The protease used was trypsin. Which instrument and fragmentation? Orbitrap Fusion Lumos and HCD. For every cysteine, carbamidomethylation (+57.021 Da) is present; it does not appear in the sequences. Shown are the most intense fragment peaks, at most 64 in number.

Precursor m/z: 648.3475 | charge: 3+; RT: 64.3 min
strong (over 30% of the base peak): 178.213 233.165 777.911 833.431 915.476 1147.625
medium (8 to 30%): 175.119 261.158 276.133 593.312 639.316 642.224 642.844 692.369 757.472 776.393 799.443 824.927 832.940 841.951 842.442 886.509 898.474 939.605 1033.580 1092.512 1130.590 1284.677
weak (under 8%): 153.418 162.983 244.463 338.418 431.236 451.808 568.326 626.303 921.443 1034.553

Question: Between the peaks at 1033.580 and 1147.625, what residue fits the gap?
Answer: The spacing comes out at 114.045. That corresponds to asparagine (N), residue mass 114.043.

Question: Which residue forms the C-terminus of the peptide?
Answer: Arginine, written R.

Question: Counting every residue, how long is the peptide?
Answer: Its length is 15 residues.

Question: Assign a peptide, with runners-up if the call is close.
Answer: IFQGNVHNFEK(gg)NLLR
Estimated probability: 0.99
Not ruled out: none

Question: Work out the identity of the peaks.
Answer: y(1) (175.119) | y(5) (757.472) | y(6) (886.509) | y(7) (1033.580) | y(8) (1147.625) | y(9) (1284.677) | y(9)^2+ (642.844) | y(10)^2+ (692.369) | y(12)^2+ (777.911) | y(13)^2+ (841.951) | y(14)^2+ (915.476) | b(2) (261.158) | y(8)-NH3 (1130.590) | y(13)-H2O^2+ (832.940) | y(13)-NH3^2+ (833.431) | a(2) (233.165) | int FQ (276.133)